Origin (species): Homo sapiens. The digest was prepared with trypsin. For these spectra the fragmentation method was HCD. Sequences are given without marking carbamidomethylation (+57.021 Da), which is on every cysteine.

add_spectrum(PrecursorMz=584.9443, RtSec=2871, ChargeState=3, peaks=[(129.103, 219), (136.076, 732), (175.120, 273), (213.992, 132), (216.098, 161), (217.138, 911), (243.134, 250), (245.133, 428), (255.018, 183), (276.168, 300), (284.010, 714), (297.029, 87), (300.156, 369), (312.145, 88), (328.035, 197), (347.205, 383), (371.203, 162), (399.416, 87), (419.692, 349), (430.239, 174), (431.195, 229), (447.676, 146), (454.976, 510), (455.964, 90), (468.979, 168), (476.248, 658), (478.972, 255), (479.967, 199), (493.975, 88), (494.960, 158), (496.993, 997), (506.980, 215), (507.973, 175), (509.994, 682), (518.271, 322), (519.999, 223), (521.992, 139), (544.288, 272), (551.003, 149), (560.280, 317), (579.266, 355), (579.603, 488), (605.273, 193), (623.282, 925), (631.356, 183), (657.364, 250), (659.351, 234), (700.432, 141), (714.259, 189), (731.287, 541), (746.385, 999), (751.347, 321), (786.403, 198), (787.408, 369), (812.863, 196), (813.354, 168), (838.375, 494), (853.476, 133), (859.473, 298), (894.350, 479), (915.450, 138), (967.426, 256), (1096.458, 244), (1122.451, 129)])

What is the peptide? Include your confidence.
MLGELLEESQM[Oxidation]EATR
ID confidence: very high, 99%

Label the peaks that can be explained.
y_1 (175.120), a_2 (217.138), b_2 (245.133), y_2 (276.168), LGE internal (300.156), y_5++ (312.145), y_3 (347.205), y_7++ (419.692), b_4 (431.195), y_4 (476.248), b_5 (544.288), prec-NH3+++ (579.266), prec-NH3+++ M+1 (579.603), y_10++ (605.273), y_5 (623.282), b_6 (657.364), y_6 (751.347), b_7 (786.403), y_7 (838.375), b_8 (915.450), y_8 (967.426), y_9 (1096.458)

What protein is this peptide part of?
TNFAIP3-interacting protein 1 (TNIP1, Q15025), residues 44 to 58.

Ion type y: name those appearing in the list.
y1, y2, y3, y4, y5, y6, y7, y8, y9 and y10.